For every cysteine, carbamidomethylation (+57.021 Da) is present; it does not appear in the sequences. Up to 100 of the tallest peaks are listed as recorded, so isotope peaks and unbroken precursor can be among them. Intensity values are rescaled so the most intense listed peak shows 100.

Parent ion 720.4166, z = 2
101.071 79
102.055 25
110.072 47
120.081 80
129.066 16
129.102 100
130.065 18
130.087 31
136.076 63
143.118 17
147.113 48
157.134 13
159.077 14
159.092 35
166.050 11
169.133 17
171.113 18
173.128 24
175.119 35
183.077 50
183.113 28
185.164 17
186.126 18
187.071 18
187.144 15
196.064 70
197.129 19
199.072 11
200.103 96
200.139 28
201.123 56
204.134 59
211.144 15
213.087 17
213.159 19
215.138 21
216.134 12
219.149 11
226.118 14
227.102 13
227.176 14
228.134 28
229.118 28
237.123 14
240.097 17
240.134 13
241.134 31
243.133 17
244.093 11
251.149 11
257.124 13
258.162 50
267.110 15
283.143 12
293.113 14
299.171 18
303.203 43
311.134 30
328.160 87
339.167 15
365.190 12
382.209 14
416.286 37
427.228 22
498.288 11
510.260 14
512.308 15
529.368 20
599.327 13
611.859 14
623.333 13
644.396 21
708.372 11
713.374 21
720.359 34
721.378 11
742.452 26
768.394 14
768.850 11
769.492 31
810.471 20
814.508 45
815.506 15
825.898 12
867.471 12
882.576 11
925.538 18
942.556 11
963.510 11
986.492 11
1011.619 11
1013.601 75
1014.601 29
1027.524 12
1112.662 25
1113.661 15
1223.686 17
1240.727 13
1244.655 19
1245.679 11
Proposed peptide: AQQVAQGLDILVGK, almost certain, 99%
PTMs: none; Chemical formula: C63H110N18O20; Calculated mass: 1438.8144 Da; Precursor error: +3.0 ppm; Matched intensity: 41%; Backbone bonds with an ion: 11 of 13; Protein: Vinculin (vcla, B3DI32); Position in protein: 354-367; Precursor neutral mass: 1438.819 Da
Marked peaks: immonium Q at 101.07, y1-H2O at 129.10, y1-NH3 at 130.09, y1 at 147.11, b2-NH3 at 183.08, b2 at 200.10, y2 at 204.13, AQG internal at 257.12, QVA internal at 299.17, y3 at 303.20, b3-NH3 at 311.13, b3 at 328.16, y4 at 416.29, b4 at 427.23, y5 at 529.37, y12-H2O^2 at 611.86, y6 at 644.40, y8 at 814.51, y8+i at 815.51, y9-NH3 at 925.54, y9 at 942.56, y10 at 1013.60, y10+i at 1014.60, y11 at 1112.66, y11+i at 1113.66, y12-NH3 at 1223.69, y12 at 1240.73

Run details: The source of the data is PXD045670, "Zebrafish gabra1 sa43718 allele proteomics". Material from Danio rerio was analysed. Experimental condition: material: whole brain homogenate. The protein sample was treated with trypsin for digestion. The instrument in this experiment was Q Exactive.